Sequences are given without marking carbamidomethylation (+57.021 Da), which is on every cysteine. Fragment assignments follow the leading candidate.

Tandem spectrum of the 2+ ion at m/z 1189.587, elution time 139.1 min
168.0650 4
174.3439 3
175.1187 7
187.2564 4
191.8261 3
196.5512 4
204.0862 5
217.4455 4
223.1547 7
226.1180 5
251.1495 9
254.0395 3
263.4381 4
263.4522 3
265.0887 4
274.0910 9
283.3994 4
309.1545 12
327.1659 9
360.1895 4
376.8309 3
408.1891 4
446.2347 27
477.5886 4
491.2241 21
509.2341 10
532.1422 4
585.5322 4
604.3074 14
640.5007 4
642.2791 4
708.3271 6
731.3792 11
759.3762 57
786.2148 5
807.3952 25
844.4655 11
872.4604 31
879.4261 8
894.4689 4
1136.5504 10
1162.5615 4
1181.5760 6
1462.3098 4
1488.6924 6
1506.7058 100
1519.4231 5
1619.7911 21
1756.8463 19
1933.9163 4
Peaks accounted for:
175.12	y1
446.23	y4
708.33	y6
807.40	y7
1136.55	y10
1506.71	y14
1619.79	y15
1756.85	y16
408.19	b4
509.23	b5
759.38	b7
872.46	b8
1488.69	y14-H2O
491.22	b5-H2O
604.31	b6-H2O
731.38	a7
844.47	a8
223.15	internal IH-CO
226.12	internal PQ
251.15	internal IH
309.15	internal PQT-H2O
327.17	internal PQT
Peptide matches: {"[-17.0265]-QAPQTIHLPTGDTLDVFDAAER": 0.90}
Modified residues: cyclisation to pyroglutamate on the N-terminus
Molecular formula: C104H160N28O36
Calculated mass: 2377.1550 Da
Protein: Cytoplasmic aconitate hydratase (ACO1, A0A671UBX0)

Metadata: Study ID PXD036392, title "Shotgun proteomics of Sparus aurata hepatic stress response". The sample originates from Sparus aurata. Recorded for this sample: material: liver; trial: overcrowding; time: 54 days. Proteolysis: trypsin. Instrument of acquisition: Q Exactive.